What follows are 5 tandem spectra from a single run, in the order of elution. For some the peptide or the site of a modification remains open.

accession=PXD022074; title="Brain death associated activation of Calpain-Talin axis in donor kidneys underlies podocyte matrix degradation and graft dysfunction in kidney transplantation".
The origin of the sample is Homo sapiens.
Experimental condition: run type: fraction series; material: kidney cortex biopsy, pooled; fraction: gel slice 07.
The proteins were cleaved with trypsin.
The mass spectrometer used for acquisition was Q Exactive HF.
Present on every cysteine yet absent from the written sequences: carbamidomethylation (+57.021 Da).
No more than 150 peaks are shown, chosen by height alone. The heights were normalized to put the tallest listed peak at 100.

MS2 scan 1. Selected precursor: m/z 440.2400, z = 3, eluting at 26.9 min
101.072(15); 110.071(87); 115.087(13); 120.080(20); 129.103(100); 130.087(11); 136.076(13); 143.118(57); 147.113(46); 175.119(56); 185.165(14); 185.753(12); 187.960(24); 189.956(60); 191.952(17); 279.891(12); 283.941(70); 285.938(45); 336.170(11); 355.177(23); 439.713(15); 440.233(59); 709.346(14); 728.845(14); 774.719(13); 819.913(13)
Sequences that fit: no reliable match
Precursor neutral mass: 1317.698 Da

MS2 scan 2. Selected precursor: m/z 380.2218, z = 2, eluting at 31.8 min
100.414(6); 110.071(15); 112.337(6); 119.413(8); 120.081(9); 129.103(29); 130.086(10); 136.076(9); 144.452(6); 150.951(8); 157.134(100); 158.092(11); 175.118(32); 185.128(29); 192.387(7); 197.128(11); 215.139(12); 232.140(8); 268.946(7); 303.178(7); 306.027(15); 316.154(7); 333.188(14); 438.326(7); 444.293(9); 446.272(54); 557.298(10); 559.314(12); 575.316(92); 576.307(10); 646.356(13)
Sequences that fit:
* ALELTGR [0.85]
Calculated mass: 758.4287 Da | Organism: Homo sapiens | Precursor neutral mass: 758.429 Da | Residues the ladder does not order: A1-L2
Explained peaks:
a2	157.13
y1-NH3	158.09
y1	175.12
b2	185.13
internal LT-H2O	197.13
internal LT	215.14
y2	232.14
y3	333.19
y4	446.27
y5-H2O	557.30
y5	575.32

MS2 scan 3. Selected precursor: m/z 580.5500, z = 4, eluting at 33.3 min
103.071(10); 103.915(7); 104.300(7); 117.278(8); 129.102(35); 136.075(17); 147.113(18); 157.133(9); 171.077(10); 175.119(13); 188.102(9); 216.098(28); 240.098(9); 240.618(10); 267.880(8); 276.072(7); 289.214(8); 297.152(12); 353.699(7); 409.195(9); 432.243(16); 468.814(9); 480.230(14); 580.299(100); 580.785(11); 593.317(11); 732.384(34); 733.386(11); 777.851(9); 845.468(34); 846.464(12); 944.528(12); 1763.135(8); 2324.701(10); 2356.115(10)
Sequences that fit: unidentified
Precursor neutral mass: 2318.171 Da

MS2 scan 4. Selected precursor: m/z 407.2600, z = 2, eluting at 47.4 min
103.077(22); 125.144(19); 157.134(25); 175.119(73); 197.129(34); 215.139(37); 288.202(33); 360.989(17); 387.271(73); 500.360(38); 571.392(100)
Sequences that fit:
* ELALVIR [0.90]
Calculated mass: 812.5120 Da | Precursor neutral mass: 812.505 Da | Residues the ladder does not order: E1-L2
Explained peaks:
y1	175.12
a2	215.14
y2	288.20
y3	387.27
y4	500.36
y5	571.39

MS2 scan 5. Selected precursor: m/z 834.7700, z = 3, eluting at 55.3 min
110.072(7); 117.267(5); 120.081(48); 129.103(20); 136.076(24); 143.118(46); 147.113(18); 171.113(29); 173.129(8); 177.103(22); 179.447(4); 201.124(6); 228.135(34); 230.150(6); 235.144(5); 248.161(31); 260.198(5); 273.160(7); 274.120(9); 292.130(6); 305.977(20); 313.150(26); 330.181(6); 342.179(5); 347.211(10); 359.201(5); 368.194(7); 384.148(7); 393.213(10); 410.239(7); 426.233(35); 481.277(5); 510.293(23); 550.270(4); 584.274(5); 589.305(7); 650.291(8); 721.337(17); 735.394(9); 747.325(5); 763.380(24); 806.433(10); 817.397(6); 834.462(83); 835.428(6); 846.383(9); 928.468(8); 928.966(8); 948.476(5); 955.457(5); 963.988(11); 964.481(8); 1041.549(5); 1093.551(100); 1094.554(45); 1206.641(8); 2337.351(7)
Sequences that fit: no peptide assigned
Precursor neutral mass: 2501.288 Da